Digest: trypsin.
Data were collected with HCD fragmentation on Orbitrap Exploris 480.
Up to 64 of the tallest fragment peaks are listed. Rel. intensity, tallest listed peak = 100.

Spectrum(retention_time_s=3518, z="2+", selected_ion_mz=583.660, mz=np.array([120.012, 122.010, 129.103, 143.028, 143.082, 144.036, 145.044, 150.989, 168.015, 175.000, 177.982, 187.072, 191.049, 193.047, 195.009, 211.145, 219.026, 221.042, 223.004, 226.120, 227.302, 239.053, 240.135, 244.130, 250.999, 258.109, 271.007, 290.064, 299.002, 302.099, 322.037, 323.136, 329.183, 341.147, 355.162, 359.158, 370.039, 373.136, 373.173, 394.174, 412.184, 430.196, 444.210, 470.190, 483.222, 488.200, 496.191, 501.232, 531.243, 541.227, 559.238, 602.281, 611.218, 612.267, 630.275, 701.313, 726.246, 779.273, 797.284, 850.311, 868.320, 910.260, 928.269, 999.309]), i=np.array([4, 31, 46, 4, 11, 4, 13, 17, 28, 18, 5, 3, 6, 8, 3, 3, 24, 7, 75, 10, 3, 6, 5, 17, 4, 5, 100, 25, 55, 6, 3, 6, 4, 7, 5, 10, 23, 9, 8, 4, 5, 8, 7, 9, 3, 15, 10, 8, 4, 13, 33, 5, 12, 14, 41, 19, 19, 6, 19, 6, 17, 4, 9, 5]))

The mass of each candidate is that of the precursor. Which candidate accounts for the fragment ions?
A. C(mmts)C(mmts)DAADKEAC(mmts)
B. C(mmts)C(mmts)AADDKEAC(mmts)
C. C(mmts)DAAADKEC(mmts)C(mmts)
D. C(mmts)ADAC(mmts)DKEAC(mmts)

The answer is B, C(mmts)C(mmts)AADDKEAC(mmts). Matches (b and y ions) = 8 for A, 11 for B, 3 for C and 7 for D.

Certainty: very strong, 99%
Assignments: 271.007 [a2] | 299.002 [b2] | 122.010 [a1] | 168.015 [y1] | 370.039 [b3] | 797.284 [y7] | 726.246 [y6] | 868.320 [y8] | 488.200 [DDKE internal] | 611.218 [y5] | 496.191 [y4] | 359.158 [DDK internal] | 373.136 [AADD internal] | 928.269 [b8] | 430.196 [ADDK internal] | 373.173 [DKE internal] | 221.042 [y2-18] | 444.210 [DKEA internal] | 239.053 [y2] | 779.273 [y7-18] | 850.311 [y8-18] | 302.099 [ADD internal] | 258.109 [AAD internal] | 355.162 [DKE-18 internal] | 999.309 [b9] | 910.260 [b8-18] | 329.183 [KEA internal]